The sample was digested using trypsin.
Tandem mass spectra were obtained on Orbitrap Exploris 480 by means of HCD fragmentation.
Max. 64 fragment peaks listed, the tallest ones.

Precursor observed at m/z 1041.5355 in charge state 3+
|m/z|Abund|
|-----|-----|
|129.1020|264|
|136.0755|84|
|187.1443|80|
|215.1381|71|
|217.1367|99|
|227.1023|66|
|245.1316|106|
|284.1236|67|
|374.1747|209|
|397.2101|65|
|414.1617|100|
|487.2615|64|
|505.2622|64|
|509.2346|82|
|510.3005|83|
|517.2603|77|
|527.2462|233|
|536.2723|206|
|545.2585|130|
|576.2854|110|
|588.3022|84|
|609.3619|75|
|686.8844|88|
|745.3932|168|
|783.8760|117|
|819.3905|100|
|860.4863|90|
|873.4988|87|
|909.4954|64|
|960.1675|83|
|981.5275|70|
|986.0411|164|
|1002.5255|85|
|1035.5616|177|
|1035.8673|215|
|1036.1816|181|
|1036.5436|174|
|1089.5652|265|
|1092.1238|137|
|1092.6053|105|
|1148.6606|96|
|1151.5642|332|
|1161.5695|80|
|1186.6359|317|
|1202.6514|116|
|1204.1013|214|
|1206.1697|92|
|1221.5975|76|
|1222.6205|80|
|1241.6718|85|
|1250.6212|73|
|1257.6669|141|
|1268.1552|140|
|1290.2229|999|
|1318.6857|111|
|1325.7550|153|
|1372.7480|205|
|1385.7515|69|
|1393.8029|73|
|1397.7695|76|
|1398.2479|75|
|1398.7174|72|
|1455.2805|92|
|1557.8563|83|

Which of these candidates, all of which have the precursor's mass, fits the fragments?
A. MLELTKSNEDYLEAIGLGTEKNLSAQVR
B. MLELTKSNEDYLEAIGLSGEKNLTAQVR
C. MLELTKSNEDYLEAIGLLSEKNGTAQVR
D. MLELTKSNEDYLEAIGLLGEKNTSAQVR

Candidate C. The matched b and y ions number 13 for A, 14 for B, 17 for C and 14 for D.

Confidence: good
Peak assignments: 136.08 immonium Y, 217.14 a2, 245.13 b2, 374.17 b3, 487.26 b4, 536.27 y10-H2O²⁺, 588.30 b5, 686.88 y13²⁺, 745.39 y7, 783.88 b13²⁺, 819.39 b14²⁺, 873.50 y8, 960.17 y26³⁺, 981.53 y18²⁺, 1002.53 y9, 1035.87 parent-NH3³⁺, 1089.57 y10, 1202.65 y11, 1204.10 y22²⁺, 1268.16 y23²⁺, 1318.69 y24²⁺, 1372.75 y13
Looks chimeric with: LTDGSAPADLLVSGGVITAKAPAGTLLESAAEK (3+, m/z 1041.90): 215.14 b2, 505.26 y5, 545.26 b6, 1186.64 y12, 1257.67 y13, 1557.86 y16